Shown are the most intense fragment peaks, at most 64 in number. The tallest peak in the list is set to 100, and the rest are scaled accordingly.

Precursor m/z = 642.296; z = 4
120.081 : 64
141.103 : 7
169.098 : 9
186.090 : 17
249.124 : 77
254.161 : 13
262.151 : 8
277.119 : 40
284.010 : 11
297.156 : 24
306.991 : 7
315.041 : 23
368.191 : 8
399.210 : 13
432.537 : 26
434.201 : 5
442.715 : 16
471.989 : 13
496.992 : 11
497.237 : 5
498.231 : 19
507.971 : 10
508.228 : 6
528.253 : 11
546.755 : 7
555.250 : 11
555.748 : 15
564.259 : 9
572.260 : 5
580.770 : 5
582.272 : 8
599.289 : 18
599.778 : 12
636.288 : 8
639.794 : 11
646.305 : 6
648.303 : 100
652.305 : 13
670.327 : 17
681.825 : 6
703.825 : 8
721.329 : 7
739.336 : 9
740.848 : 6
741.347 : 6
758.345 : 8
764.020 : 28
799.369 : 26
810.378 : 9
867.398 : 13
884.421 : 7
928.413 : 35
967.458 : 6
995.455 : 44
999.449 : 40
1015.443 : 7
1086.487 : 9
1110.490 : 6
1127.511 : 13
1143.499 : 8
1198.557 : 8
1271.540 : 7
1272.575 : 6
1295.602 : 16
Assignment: FEPRPGEDSAGQPAQAEEAAEHSR
Chance of being right: 0.99
Modified residues: none
Elemental formula: C106H160N34O41
Monoisotopic mass: 2565.1480 Da
Explained intensity: 73%
Cleavages seen: 15 of 23
Protein: Tigger transposable element-derived protein 5 (TIGD5, Q53EQ6)
Precursor neutral mass: 2565.155 Da
Residues whose order the peaks leave open: F1-E2, P3-D8, A16-E17, S23-R24
Peak identities: 648.303 (y12(2+)); 249.124 (a2); 120.081 (immonium F); 277.119 (b2); 999.449 (y9); 928.413 (b8); 764.020 (y22(3+)); 799.369 (y7); 432.537 (y12(3+)); 297.156 (QPA internal); 599.289 (y5); 670.327 (y6); 1295.602 (y12); 555.748 (y10-NH3(2+)); 1127.511 (y10); 652.305 (PRPGED internal); 254.161 (PR internal); 399.210 (y3); 599.778 (y11(2+)); 528.253 (y4); 639.794 (y12-NH3(2+)); 555.250 (y10-H2O(2+)); 1086.487 (b10); 564.259 (y10(2+)); 169.098 (PA internal); 703.825 (y13-NH3(2+)); 368.191 (PAQA internal); 1143.499 (b11); 1198.557 (y11); 262.151 (y2); 636.288 (b12(2+)); 141.103 (PA-CO internal); 1015.443 (b9); 1110.490 (y10-NH3); 508.228 (b9(2+)); 741.347 (y14(2+) isotope); 740.848 (y14(2+)); 497.237 (PAQAE internal); 572.260 (b11(2+))

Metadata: The specimen is from Homo sapiens. Peptides were fragmented with HCD.